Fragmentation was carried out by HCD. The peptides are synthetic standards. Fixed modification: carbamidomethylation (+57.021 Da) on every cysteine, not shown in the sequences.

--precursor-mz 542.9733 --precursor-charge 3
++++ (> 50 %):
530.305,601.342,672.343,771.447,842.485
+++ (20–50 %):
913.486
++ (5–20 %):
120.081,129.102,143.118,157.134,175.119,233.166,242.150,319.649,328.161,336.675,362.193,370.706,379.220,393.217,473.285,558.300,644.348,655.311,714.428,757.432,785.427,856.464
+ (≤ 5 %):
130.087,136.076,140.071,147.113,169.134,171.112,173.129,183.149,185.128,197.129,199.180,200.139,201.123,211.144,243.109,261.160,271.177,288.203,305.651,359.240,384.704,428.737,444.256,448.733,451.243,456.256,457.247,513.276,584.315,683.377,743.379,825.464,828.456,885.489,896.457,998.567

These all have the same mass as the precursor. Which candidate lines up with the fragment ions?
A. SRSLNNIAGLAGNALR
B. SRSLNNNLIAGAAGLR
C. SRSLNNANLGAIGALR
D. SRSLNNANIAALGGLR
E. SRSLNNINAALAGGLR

Pick A, SRSLNNIAGLAGNALR. b and y ions matched to peaks: 19 for A, 6 for B, 8 for C, 7 for D and 10 for E.

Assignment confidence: 99%
Labelled peaks: 672.34 (b6); 601.34 (y6); 771.45 (y8); 842.49 (y9); 530.31 (y5); 913.49 (b9); 558.30 (b5); 336.68 (b6^2); 785.43 (b7); 175.12 (y1); 757.43 (a7); 328.16 (b6-17^2); 714.43 (y7); 644.35 (a6); 393.22 (b7^2); 856.46 (b8); 143.12 (int(GL-28)); 473.29 (y4); 157.13 (int(IA-28)); 242.15 (int(IAG)); 655.31 (b6-17); 185.13 (int(IA)); 171.11 (int(GL)); 243.11 (int(AGN)); 444.26 (b4); 683.38 (y14-18^2); 173.13 (int(SL-28)); 448.73 (b9-17^2); 885.49 (a9); 288.20 (y2); 201.12 (int(SL)); 384.70 (b7-17^2); 513.28 (y5-17); 584.32 (y6-17); 457.25 (b9^2); 359.24 (y3); 896.46 (b9-17); 428.74 (b8^2); 456.26 (y4-17); 271.18 (y2-17); 825.46 (y9-17)